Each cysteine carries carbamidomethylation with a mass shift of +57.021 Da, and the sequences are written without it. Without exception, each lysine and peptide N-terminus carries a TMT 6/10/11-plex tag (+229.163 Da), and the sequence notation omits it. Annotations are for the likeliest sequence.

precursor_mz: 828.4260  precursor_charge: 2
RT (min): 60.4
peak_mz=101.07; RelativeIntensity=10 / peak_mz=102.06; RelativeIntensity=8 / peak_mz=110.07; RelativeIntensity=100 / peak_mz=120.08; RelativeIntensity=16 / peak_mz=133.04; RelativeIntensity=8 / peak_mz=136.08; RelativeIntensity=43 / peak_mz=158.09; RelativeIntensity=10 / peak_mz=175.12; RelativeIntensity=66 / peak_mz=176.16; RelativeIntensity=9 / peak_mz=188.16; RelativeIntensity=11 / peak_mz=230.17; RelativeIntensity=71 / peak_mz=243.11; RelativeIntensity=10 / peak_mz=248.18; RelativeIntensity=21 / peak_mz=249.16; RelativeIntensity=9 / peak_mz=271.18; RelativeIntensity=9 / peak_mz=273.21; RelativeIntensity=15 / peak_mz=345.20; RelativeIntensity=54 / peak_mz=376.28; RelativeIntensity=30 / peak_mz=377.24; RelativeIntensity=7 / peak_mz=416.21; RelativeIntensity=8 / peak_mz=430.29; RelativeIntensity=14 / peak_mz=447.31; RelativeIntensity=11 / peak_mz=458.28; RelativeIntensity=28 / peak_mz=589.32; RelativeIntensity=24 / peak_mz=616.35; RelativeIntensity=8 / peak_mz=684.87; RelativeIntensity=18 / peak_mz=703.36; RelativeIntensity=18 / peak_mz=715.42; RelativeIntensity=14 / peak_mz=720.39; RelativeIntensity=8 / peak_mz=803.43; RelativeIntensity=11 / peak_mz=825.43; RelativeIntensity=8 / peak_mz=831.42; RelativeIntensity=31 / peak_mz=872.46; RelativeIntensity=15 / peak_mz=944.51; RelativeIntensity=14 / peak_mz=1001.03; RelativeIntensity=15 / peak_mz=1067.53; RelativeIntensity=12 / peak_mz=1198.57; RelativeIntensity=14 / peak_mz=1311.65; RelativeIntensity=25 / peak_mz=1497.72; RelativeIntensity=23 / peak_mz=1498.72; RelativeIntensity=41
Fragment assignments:
y1+	175.12
y6+	825.43
y8+	1067.53
y9+	1198.57
y10+	1311.65
b1+	345.20
b2+	458.28
b3+	589.32
b4+	703.36
b5+	831.42
b6+	944.51
y1-NH3+	158.09
y2-NH3+	271.18
a2+	430.29
a5+	803.43
int(NQ)	243.11
imm(Q)	101.07
imm(C(cam))	133.04
imm(Y)	136.08
intact tag	230.17
Best match: DLMNQLCTYIR
Posterior probability: 99%
Other possibilities: none in contention
PTMs: only the fixed ones | Molecular formula: C68[13C]4H119N18[15N]O21S2 | Calculated mass: 1654.8374 Da | Bonds covered: 7 of 10 | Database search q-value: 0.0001 | Protein: RNA N(6)-adenosine-methyltransferase METTL16 (METTL16, Q86W50) | Position in protein: 542-552 | Taxon: Homo sapiens | Neutral mass: 1654.837 Da | Residues the ladder does not order: C7-I10

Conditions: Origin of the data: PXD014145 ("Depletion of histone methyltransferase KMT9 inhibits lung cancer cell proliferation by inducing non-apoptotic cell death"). The sample was prepared from Homo sapiens. Proteolysis: trypsin. The mass spectrometer used was Q Exactive, with HCD as the fragmentation method.